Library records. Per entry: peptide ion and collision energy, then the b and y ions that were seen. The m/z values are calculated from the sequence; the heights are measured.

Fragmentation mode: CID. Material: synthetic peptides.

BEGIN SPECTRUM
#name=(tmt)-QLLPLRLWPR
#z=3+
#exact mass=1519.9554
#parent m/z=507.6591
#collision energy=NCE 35
# mass/charge;Relative intensity;assignment
175.119;127;y1
272.172;164;y2
358.229;327;b1
364.222;36;y5++
420.764;36;y6++
458.251;218;y3
469.290;145;y7++
471.313;999;b2
475.821;599;b6++
525.832;127;y8++
532.363;218;b7++
571.335;472;y4
582.374;472;y9++
584.397;818;b3
625.403;981;b8++
673.929;218;b9++
681.450;18;b4
794.534;73;b5
937.573;18;y7
END SPECTRUM

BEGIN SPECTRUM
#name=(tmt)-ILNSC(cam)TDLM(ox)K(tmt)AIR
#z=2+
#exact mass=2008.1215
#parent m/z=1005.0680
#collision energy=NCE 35
# mass/charge;Relative intensity;assignment
777.402;200;y11++
918.012;200;b12++
918.492;200;b6
976.617;799;y6
1033.519;999;b7
END SPECTRUM

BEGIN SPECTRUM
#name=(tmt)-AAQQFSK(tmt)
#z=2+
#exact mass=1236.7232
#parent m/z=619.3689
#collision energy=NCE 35
# mass/charge;Relative intensity;assignment
301.207;999;b1
369.721;20;y4++
372.244;659;b2
376.276;859;y1
433.750;120;y5++
463.308;809;y2
469.269;50;y6++
500.303;929;b3
628.362;330;b4
738.435;709;y4
775.430;529;b5
862.462;280;b6
866.493;639;y5
937.530;999;y6
END SPECTRUM

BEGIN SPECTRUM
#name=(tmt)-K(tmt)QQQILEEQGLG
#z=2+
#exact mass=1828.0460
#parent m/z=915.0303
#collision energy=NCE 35
# mass/charge;Relative intensity;assignment
374.203;10;y4
587.428;70;b1
599.390;330;b6++
663.911;430;b7++
715.487;50;b2
728.432;460;b8++
745.373;20;y7
792.461;959;b9++
820.972;999;b10++
843.545;70;b3
877.514;889;b11++
971.604;130;b4
1084.688;200;b5
1197.772;170;b6
1326.815;130;b7
1455.857;90;b8
END SPECTRUM

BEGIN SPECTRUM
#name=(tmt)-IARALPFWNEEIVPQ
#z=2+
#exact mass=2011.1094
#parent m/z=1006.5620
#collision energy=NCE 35
# mass/charge;Relative intensity;assignment
343.198;10;y3
649.882;20;b9++
714.367;40;y6
754.514;140;b5
778.925;240;b11++
835.438;589;y14++
885.001;999;b13++
933.527;180;b14++
1184.714;20;b8
1258.610;50;y10
1427.800;10;b10
1556.842;10;b11
1669.870;30;y14
1768.995;170;b13
END SPECTRUM